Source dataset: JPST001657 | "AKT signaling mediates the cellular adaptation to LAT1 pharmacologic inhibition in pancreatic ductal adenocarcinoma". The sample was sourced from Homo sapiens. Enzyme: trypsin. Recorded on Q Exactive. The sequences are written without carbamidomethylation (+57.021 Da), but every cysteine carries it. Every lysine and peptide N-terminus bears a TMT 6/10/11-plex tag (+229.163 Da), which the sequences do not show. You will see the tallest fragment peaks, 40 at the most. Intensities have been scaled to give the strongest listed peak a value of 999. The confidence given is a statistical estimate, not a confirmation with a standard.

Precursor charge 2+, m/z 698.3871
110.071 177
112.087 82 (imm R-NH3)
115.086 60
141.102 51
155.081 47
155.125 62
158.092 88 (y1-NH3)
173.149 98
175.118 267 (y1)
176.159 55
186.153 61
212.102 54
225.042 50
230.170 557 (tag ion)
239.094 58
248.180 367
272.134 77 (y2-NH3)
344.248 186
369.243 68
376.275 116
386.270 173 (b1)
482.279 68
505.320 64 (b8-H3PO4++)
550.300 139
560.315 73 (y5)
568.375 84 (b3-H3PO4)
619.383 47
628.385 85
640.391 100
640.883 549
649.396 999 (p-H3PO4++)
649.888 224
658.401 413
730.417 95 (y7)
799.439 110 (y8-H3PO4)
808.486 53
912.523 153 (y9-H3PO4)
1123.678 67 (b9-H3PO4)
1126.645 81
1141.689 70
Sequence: RIS[Phospho]AVSLANR (0.98)
Mods: phosphorylation on S3 | Precursor mass error: -0.1 ppm | Backbone bonds with an ion: 4 of 9 | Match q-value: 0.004 | Protein's organism: Homo sapiens